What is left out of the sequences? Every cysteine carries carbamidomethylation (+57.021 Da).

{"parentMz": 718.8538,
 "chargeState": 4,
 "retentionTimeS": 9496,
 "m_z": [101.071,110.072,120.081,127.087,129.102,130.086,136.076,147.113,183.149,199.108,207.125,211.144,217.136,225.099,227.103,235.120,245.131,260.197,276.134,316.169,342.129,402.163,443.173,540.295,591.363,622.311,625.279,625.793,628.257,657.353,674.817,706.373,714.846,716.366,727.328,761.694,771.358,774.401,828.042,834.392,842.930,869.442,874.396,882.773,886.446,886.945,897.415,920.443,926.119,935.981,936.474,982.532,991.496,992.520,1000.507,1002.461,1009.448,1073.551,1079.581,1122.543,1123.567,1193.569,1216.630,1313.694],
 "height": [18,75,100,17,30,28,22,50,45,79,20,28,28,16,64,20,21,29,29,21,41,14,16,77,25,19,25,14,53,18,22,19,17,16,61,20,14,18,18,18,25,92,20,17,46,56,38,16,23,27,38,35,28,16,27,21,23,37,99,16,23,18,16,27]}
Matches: {"PEDTGQVFQVSHSFPHPLYDMSLLK": "99%"}
Modified residues: none | Chemical formula: C131H194N32O39S | Monoisotopic mass: 2871.3902 Da | Matched intensity: 78% | From protein: Prostate-specific antigen (KLK3, P07288) | Organism: Homo sapiens
Identified fragments: immonium Q 101.071 | immonium H 110.072 | immonium F 120.081 | y1-H2O 129.102 | y1-NH3 130.086 | immonium Y 136.076 | y1 147.113 | PL-CO internal 183.149 | a2 199.108 | PH-CO internal 207.125 | PL internal 211.144 | SH internal 225.099 | b2 227.103 | PH internal 235.120 | y2 260.197 | FQ internal 276.134 | b3 342.129 | DTGQ internal 402.163 | b4 443.173 | y9^2 540.295 | b6 628.257 | y11^2 657.353 | y6 706.373 | b7 727.328 | b14-H2O^2 771.358 | y13^2 774.401 | y14^2 842.930 | y7 869.442 | b8 874.396 | y23^3 882.773 | y15^2 886.446 | y15^2 M+1 886.945 | b16^2 897.415 | y16^2 935.981 | y16^2 M+1 936.474 | y8 982.532 | y17-NH3^2 991.496 | b9 1002.461 | y18^2 1073.551 | y9 1079.581 | y10 1216.630 | y11 1313.694

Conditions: Sample species: Homo sapiens. Recorded for this sample: material: FFPE prostate tissue; extract: whole cell protein extract; method: super-SILAC spike-in, SAX fractionation, Q Exactive. Fragmentation used: HCD.